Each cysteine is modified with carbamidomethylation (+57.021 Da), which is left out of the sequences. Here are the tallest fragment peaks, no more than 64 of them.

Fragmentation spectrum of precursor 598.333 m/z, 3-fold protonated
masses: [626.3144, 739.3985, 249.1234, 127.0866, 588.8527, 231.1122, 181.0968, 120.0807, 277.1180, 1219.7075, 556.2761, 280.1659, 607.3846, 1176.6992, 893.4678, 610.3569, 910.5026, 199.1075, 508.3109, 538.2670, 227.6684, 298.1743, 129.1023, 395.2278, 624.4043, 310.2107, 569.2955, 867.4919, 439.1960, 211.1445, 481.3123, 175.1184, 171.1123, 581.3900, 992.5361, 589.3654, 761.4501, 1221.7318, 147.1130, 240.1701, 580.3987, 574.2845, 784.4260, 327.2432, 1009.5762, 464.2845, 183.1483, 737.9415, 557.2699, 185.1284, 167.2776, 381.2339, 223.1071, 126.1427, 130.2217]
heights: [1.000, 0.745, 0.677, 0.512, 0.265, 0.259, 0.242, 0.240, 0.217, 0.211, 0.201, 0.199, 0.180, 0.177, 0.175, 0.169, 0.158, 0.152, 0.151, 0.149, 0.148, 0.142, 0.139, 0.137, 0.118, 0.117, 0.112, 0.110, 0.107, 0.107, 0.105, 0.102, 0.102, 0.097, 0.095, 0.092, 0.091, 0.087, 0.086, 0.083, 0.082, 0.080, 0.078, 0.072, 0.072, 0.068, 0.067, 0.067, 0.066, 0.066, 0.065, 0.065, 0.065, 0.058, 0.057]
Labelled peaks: 120.0807 (immonium F), 129.1023 (y(1)-H2O), 147.1130 (y(1)), 171.1123 (LG internal), 181.0968 (PT-H2O internal), 183.1483 (PL-CO internal), 199.1075 (PT internal), 211.1445 (PL internal), 249.1234 (a(2)), 277.1180 (b(2)), 280.1659 (PTV-H2O internal), 298.1743 (PTV internal), 310.2107 (VPL internal), 395.2278 (y(3)), 481.3123 (PLVK[+43.0058] internal), 508.3109 (PTVPL internal), 556.2761 (b(5)-H2O), 569.2955 (y(5)), 574.2845 (b(5)), 607.3846 (PTVPLV internal), 610.3569 (y(11)²⁺), 626.3144 (y(6)), 739.3985 (y(7)), 784.4260 (b(7)), 893.4678 (y(8)-NH3), 910.5026 (y(8)), 992.5361 (y(9)-NH3), 1009.5762 (y(9)), 1219.7075 (y(11))
Best hit: EFPTVPLVK[+43.0058]LGSSFTK
Estimated probability: 0.90
Alternative assignments: none
Modifications: carbamylation on K9; Chemical formula: C84H133N19O24; Protein's organism: Homo sapiens; Measured neutral mass: 1791.977 Da

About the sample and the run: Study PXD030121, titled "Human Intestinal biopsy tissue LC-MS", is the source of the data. Species sampled: Homo sapiens. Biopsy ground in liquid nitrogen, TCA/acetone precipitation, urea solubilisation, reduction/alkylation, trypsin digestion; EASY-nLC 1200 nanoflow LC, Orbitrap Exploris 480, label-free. Protein digestion was performed with trypsin. Which instrument and fragmentation? Orbitrap Exploris 480 and HCD.